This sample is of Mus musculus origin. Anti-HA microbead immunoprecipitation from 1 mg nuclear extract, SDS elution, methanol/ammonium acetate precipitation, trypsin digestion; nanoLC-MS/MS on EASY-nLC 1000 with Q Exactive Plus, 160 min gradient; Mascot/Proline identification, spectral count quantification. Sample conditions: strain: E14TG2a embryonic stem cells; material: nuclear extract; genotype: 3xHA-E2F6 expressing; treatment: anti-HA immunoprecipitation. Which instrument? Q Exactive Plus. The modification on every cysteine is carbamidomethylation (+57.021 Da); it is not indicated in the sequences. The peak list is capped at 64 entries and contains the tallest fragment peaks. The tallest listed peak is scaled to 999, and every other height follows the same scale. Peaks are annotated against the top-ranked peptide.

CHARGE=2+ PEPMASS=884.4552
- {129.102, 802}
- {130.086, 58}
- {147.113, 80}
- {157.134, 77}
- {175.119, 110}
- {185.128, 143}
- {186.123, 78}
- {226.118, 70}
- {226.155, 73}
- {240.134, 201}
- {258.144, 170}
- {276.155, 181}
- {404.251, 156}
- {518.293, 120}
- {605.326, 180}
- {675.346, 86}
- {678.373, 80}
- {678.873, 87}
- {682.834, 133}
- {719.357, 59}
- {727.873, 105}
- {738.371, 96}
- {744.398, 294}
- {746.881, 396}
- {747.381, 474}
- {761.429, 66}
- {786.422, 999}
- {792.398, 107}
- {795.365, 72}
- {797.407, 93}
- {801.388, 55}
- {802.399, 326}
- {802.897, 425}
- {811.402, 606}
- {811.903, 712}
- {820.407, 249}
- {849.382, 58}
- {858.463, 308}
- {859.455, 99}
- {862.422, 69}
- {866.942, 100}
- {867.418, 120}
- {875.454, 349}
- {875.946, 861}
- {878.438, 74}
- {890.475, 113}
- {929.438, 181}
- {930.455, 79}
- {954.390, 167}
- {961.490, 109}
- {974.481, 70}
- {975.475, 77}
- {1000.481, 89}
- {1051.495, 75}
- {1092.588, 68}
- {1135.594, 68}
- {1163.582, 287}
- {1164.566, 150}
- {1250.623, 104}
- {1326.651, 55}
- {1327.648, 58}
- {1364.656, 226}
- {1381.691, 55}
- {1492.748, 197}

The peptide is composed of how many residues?
14 residues long.

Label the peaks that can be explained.
129.102 → y1-18
130.086 → y1-17
147.113 → y1
157.134 → a2
185.128 → b2
258.144 → y2-18
276.155 → y2
404.251 → y3
518.293 → y4
605.326 → b5
682.834 → b11^2
719.357 → y11-17^2
727.873 → y11^2
738.371 → b12-17^2
744.398 → b6-17
746.881 → b12^2
747.381 → b12^2+i
761.429 → b6
792.398 → y12^2
802.399 → b13-18^2
802.897 → b13-18^2+i
811.402 → b13^2
811.903 → b13^2+i
875.454 → precursor-18^2
875.946 → precursor-17^2
878.438 → y7
890.475 → b7
1135.594 → a9
1163.582 → b9
1164.566 → b9+i
1250.623 → b10
1326.651 → y10
1327.648 → y10+i
1364.656 → b11
1492.748 → b12

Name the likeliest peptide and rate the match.
1. LAEKYRECLSNKEK | 0.99

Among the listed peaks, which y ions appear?
y1, y2, y3, y4, y7, y10, y11 and y12.

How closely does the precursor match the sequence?
The theoretical m/z is 884.4565, which gives an error of -1.5 ppm.